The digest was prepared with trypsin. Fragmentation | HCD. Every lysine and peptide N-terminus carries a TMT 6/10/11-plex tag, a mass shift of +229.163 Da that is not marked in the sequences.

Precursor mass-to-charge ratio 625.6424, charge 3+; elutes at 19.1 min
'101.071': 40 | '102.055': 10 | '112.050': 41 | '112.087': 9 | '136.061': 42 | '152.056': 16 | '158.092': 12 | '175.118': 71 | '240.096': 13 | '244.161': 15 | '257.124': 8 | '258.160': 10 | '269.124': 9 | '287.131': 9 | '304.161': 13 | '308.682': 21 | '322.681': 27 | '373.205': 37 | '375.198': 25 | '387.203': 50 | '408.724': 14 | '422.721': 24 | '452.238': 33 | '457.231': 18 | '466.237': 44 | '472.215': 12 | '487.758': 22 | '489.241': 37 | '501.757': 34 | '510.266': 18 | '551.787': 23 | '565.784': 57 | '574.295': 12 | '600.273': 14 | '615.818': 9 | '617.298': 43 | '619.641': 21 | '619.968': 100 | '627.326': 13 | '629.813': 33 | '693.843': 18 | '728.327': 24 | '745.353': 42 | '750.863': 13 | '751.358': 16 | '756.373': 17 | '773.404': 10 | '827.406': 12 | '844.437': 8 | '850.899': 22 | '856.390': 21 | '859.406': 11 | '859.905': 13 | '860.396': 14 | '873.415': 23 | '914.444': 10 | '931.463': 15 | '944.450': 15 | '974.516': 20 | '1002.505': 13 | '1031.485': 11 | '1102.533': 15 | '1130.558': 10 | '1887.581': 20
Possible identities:
1) REEEASAQQQNAER	fairly high, 90%
Modified residues: only the fixed ones; Formula: C71[13C]4H124N25[15N]O30; Precursor mass error: -1.5 ppm; Residues whose order the peaks leave open: R1-E2
Identified fragments:
imm. Q	101.071
imm. E	102.055
imm. R-NH3	112.087
y1-NH3+	158.092
y1+	175.118
internal QQ	257.124
b2++	258.160
y2-NH3+	287.131
y2+	304.161
b3++	322.681
y3+	375.198
b4++	387.203
b5++	422.721
b6-H2O++	457.231
b6++	466.237
y4-NH3+	472.215
y4+	489.241
b7++	501.757
b8++	565.784
y5-NH3+	600.273
y5+	617.298
precursor-H2O+++	619.641
precursor-NH3+++	619.968
b3-NH3+	627.326
b9++	629.813
b10++	693.843
y6-NH3+	728.327
y6+	745.353
b11++	750.863
b11++ isotope	751.358
b4-NH3+	756.373
b4+	773.404
b5-NH3+	827.406
b5+	844.437
b13++	850.899
y7-NH3+	856.390
y7+	873.415
b6-NH3+	914.444
b6+	931.463
y8+	944.450
b7+	1002.505
y9+	1031.485
b8+	1130.558